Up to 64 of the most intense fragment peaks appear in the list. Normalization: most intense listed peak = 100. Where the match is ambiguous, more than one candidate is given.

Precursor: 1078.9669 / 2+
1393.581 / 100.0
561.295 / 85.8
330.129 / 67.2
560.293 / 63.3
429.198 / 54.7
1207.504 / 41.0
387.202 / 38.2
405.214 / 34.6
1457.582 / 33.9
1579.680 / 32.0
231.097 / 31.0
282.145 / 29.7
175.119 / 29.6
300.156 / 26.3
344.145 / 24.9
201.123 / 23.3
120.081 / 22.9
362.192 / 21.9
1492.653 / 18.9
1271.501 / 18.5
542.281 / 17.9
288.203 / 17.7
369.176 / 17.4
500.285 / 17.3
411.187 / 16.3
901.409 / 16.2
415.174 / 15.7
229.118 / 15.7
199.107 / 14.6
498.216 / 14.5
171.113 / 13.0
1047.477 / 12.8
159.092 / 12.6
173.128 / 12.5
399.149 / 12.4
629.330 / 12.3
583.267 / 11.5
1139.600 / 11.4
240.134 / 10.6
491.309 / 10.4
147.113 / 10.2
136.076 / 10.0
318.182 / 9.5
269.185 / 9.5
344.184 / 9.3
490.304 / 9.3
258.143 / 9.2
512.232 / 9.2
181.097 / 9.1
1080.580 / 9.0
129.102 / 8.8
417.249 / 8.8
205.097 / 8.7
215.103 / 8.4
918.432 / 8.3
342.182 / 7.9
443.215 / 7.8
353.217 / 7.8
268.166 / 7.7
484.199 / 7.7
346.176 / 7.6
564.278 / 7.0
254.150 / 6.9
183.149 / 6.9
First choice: VDDLASVWC[Carbamidomethyl]EW[Dioxidation]AEM[Oxidation]EIR - leaning
Measured neutral mass: 2155.919 Da
Matched peaks:
159.092,immonium W
175.119,y1
215.103,b2
240.134,internal ASV-H2O
258.143,internal ASV
288.203,y2
300.156,internal DLA
330.129,b3
344.145,internal DDL
417.249,y3
443.215,b4
500.285,y4-CH4SO
564.278,y4
583.267,b6-H2O
629.330,y5-CH4SO
918.432,y7-CH4SO
1047.477,y8-CH4SO
1207.504,y9-CH4SO
1271.501,y9
1393.581,b11
1457.582,y10
1492.653,y11-CH4SO
1579.680,y12-CH4SO

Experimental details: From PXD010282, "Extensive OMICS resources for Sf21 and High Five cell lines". Species in the dataset: Spodoptera frugiperda and Trichoplusia ni. Proteolysis: trypsin. Peaks come from MaxQuant's processed lists, in which most multiply charged fragments are given as 1+.